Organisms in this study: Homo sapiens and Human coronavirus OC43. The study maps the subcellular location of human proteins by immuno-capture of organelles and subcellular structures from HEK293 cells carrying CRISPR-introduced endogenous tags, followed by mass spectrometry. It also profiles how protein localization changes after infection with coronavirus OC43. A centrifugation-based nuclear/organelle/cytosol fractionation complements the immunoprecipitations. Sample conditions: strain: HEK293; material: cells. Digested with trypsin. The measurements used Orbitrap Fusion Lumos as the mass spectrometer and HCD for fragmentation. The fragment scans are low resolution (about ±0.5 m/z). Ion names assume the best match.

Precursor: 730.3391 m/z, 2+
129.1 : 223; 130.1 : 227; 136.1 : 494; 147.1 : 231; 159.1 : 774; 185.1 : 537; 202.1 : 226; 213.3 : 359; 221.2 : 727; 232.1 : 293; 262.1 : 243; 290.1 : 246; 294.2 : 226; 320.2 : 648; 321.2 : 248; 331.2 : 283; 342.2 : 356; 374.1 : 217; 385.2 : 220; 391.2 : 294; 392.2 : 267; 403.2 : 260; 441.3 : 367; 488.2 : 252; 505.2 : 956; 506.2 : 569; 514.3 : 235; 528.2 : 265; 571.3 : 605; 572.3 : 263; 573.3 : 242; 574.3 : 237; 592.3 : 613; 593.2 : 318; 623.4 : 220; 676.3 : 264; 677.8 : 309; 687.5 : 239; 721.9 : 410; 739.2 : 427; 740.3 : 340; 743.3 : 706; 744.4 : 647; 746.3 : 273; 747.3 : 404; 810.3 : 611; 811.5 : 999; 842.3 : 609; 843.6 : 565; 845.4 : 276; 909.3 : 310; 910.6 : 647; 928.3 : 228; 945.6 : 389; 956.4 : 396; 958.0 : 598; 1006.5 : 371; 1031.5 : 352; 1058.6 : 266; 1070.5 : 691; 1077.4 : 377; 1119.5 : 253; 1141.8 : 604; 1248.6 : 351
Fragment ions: 129.1: y1-H2O | 130.1: y1-NH3 | 147.1: y1 | 221.2: b2 | 294.2: y2 | 320.2: b3 | 391.2: b4 | 488.2: y4-NH3 | 505.2: y4 | 592.3: y5 | 593.2: y5 iso1 | 739.2: y6 | 810.3: y7 | 909.3: y8
Sequence: YGVAC[+57.0215]VAFSPNM[+15.9949]K
Assignment confidence: firm
Alternatives: n/a
Chemical formula: C64H98N16O19S2
Theoretical neutral mass: 1458.6636 Da
Matched intensity: 24%
Cleavages seen: 10 of 12
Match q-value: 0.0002
From protein: WD repeat-containing protein 62 (WDR62, O43379)
Residues the ladder does not order: Y1-G2, P10-N11